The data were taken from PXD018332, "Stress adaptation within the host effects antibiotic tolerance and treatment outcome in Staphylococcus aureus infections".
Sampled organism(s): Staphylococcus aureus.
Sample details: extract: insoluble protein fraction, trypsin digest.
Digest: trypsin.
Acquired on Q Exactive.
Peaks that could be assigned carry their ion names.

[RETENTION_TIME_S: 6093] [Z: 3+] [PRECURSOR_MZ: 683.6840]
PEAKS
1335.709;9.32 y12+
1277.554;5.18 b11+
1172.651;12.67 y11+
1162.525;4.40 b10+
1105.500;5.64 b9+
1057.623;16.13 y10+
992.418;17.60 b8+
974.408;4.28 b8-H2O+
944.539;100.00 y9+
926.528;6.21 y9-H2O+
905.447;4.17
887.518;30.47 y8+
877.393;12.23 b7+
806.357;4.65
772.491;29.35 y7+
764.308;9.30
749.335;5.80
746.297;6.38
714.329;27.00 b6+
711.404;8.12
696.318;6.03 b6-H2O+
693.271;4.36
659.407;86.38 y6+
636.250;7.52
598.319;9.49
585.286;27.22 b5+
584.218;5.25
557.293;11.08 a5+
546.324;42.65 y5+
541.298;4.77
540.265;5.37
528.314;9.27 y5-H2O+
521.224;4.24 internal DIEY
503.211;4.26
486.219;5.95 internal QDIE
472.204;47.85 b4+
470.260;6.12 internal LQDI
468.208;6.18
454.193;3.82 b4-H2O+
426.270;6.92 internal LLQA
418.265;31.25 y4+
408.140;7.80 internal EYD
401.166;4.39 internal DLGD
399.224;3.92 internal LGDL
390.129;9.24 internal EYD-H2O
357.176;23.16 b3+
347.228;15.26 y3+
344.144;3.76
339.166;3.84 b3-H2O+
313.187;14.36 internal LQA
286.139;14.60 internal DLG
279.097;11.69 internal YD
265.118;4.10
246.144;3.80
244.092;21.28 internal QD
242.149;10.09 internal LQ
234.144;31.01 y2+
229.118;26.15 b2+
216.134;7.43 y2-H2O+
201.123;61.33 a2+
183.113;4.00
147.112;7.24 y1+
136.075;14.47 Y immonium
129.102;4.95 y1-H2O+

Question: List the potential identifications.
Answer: DLQDIEYDLGDLLQAISK
Confidence: 99%

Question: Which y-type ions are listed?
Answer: y1, y2, y3, y4, y5, y6, y7, y8, y9, y10, y11 and y12.